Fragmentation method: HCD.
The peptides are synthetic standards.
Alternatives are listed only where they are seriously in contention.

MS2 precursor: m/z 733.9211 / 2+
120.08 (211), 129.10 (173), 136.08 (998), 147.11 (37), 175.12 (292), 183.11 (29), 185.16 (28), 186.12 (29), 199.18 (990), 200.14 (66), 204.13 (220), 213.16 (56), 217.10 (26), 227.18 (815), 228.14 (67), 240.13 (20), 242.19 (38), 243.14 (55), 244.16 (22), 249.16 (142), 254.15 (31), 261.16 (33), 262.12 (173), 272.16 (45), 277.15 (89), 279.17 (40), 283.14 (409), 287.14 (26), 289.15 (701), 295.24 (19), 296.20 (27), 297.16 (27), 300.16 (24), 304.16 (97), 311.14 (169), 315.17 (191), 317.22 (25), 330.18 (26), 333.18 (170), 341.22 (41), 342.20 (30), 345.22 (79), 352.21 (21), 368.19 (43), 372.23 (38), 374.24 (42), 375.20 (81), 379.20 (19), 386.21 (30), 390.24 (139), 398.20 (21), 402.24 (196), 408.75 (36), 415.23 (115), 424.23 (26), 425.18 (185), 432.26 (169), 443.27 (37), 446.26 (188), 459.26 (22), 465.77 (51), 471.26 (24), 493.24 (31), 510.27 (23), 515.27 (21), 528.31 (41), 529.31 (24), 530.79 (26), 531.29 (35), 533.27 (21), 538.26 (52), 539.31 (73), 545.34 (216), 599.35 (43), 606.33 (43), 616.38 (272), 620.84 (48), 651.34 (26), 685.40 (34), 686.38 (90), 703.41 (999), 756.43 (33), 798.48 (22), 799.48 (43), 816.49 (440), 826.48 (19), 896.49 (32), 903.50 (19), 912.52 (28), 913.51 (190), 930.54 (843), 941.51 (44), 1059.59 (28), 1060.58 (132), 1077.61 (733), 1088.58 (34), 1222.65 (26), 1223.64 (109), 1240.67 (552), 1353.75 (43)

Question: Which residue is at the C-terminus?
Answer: Arginine (R)

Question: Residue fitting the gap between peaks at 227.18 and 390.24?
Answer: It works out to 163.06, which fits tyrosine (Y) (residue mass 163.06).

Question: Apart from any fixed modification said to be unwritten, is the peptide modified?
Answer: No, there is none to report.

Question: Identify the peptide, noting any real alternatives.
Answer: LLYFNLSAIKER
Chance of being right: 99%

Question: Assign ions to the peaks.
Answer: 120.08 (immonium F); 136.08 (immonium Y); 175.12 (y1); 199.18 (a2); 200.14 (int. NL-CO); 227.18 (b2); 228.14 (int. NL); 242.19 (int. IK); 249.16 (int. LY-CO); 254.15 (int. LSA-H2O); 262.12 (int. FN); 272.16 (int. LSA); 277.15 (int. LY); 283.14 (int. YF-CO); 287.14 (y2-NH3); 297.16 (int. NLS-H2O); 304.16 (y2); 311.14 (int. YF); 315.17 (int. NLS); 352.21 (y6^2); 372.23 (b3-H2O); 375.20 (int. FNL); 386.21 (int. NLSA); 390.24 (b3); 408.75 (y7^2); 415.23 (y3-NH3); 424.23 (int. LYF); 425.18 (int. YFN); 432.26 (y3); 465.77 (y8^2); 528.31 (y4-NH3); 530.79 (y9-NH3^2); 538.26 (int. LYFN); 539.31 (y9^2); 545.34 (y4); 599.35 (y5-NH3); 616.38 (y5); 620.84 (y10^2); 651.34 (b5); 685.40 (y6-H2O); 686.38 (y6-NH3); 703.41 (y6); 798.48 (y7-H2O); 816.49 (y7); 912.52 (y8-H2O); 913.51 (y8-NH3); 930.54 (y8); 1059.59 (y9-H2O); 1060.58 (y9-NH3); 1077.61 (y9); 1222.65 (y10-H2O); 1223.64 (y10-NH3); 1240.67 (y10); 1353.75 (y11)